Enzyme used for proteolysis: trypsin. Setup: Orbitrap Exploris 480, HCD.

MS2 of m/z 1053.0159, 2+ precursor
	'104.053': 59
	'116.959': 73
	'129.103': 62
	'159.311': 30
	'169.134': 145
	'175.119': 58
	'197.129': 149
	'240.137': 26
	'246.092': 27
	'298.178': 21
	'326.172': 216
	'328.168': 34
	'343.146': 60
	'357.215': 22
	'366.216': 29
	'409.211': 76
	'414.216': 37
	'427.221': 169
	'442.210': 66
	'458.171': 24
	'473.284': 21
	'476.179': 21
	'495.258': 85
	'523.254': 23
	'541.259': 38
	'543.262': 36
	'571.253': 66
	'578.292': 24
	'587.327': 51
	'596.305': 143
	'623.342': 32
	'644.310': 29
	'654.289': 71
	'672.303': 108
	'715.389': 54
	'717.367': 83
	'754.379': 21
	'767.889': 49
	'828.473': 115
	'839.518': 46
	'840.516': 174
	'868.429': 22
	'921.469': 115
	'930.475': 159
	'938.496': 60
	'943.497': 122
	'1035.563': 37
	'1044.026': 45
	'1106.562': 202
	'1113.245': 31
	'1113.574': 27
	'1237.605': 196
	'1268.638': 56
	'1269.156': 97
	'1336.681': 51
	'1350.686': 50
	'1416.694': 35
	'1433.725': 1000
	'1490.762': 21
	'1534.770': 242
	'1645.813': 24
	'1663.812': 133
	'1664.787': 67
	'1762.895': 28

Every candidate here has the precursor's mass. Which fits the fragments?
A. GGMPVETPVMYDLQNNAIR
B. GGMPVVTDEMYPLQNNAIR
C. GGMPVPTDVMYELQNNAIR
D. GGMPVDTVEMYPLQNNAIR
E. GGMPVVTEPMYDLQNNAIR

A; GGMPVETPVMYDLQNNAIR. In terms of matched b and y ions, the counts are 22 for A, 11 for B, 12 for C, 11 for D and 15 for E.

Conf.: 99%
Annotation: y1 175.12 | y4 473.28 | y5 587.33 | y6 715.39 | y7 828.47 | y8 943.50 | y9 1106.56 | y10 1237.61 | y11 1336.68 | y12 1433.73 | y12++ 717.37 | y13 1534.77 | y13++ 767.89 | y14 1663.81 | y15 1762.90 | y16++ 930.48 | b3 246.09 | b4 343.15 | b5 442.21 | b6 571.25 | b7 672.30 | b9 868.43 | y12-NH3 1416.69 | y14-H2O 1645.81 | y16-H2O++ 921.47 | b7-H2O 654.29 | a5 414.22 | a6 543.26 | a7 644.31 | PV-CO internal 169.13 | PV internal 197.13 | TPV internal 298.18 | PVE internal 326.17 | MPV internal 328.17 | PVET internal 427.22 | PVETPV internal 623.34 | Imm-M 104.05